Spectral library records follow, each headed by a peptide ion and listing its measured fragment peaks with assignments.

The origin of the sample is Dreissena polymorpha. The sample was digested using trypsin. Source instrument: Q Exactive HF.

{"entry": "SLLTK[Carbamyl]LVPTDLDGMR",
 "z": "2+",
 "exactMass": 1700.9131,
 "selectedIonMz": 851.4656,
 "mz_values": [120.081, 127.087, 129.102, 130.087, 136.076, 144.113, 147.113, 169.134, 173.129, 175.121, 185.092, 187.144, 197.129, 201.123, 215.139, 230.150, 238.118, 244.165, 255.145, 256.130, 273.156, 286.138, 296.196, 314.207, 326.170, 351.203, 363.181, 368.227, 369.212, 379.236, 386.241, 397.245, 402.234, 415.255, 420.224, 425.237, 438.238, 533.309, 550.335, 551.320, 568.344, 569.331, 591.292, 632.828, 656.436, 664.405, 682.404, 699.440, 706.320, 807.374, 874.455, 886.408, 887.396, 904.419, 939.484, 1003.488, 1020.528, 1116.572, 1244.666, 1270.634, 1287.665, 1345.729, 1346.715, 1371.694],
 "intensity_values": [0.04, 0.07, 0.10, 0.03, 0.03, 0.02, 0.02, 0.03, 0.10, 0.06, 0.02, 0.02, 0.04, 0.16, 0.04, 0.02, 0.03, 0.07, 0.02, 0.03, 0.06, 0.04, 0.02, 0.07, 0.02, 0.02, 0.29, 0.04, 0.05, 0.02, 0.08, 0.07, 0.02, 0.04, 0.02, 0.02, 0.03, 0.05, 0.02, 0.07, 0.03, 0.03, 0.14, 0.02, 0.03, 0.05, 0.02, 0.02, 0.02, 0.02, 0.02, 0.03, 0.03, 1.00, 0.03, 0.33, 0.02, 0.29, 0.04, 0.03, 0.02, 0.03, 0.02, 0.03],
 "ann": ["", "", "", "", "", "", "", "internal VP-CO", "a2", "y1", "", "internal LT-CO", "internal VP", "b2", "internal LT", "", "", "", "internal TK[Carbamyl]-H2O", "", "internal TK[Carbamyl]", "internal LDG", "b3-H2O", "b3", "", "", "y3", "internal LTK[Carbamyl]-H2O", "", "", "internal LTK[Carbamyl]", "b4-H2O", "", "b4", "", "", "", "", "", "", "b5-H2O", "b5-NH3", "y5", "", "", "", "", "b6", "y6", "y7", "", "y8-H2O", "y8-NH3", "y8", "", "y9", "", "y10", "", "y11-NH3", "y11", "", "", "y12-NH3"]}
Confidence: 90%

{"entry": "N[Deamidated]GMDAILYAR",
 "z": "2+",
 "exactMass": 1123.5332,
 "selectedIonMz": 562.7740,
 "mz_values": [83.061, 84.045, 84.081, 86.097, 104.053, 110.072, 113.071, 120.081, 127.050, 127.087, 129.102, 130.065, 130.086, 136.076, 145.060, 147.113, 158.093, 159.092, 169.097, 173.055, 175.119, 181.097, 185.128, 185.164, 199.071, 201.123, 210.087, 213.160, 227.176, 228.097, 229.127, 233.129, 242.078, 246.156, 247.073, 249.159, 251.122, 259.075, 276.102, 281.124, 286.086, 300.156, 304.097, 318.112, 373.118, 392.190, 401.113, 409.218, 413.238, 419.122, 458.294, 472.149, 488.318, 490.160, 505.271, 522.303, 635.276, 635.388, 674.399, 706.424, 821.451, 843.442, 952.487, 1009.503],
 "intensity_values": [0.03, 0.04, 0.14, 0.60, 1.00, 0.43, 0.03, 0.21, 0.13, 0.04, 0.14, 0.07, 0.06, 0.16, 0.12, 0.06, 0.07, 0.08, 0.03, 0.13, 0.52, 0.03, 0.03, 0.19, 0.03, 0.14, 0.13, 0.04, 0.06, 0.04, 0.03, 0.06, 0.08, 0.15, 0.15, 0.06, 0.04, 0.06, 0.03, 0.04, 0.04, 0.09, 0.08, 0.10, 0.10, 0.11, 0.14, 0.36, 0.04, 0.10, 0.04, 0.06, 0.06, 0.12, 0.05, 0.86, 0.03, 0.56, 0.10, 0.61, 0.77, 0.03, 0.03, 0.04],
 "ann": ["", "", "", "Imm-L/I", "Imm-M", "", "", "", "", "", "", "", "", "Imm-Y", "a2", "", "y1-NH3", "", "", "b2", "y1", "", "internal AI", "", "", "", "", "", "internal IL", "", "y2-NH3", "", "", "y2", "internal MD", "", "", "", "a3", "", "b3-H2O", "internal DAI", "b3", "internal MDA", "", "y3-NH3", "b4-H2O", "y3", "internal DAIL", "b4", "", "b5-H2O", "", "b5", "y4-NH3", "y4", "", "y5", "", "y6", "y7", "", "y8", "y9"]}
Confidence: 99%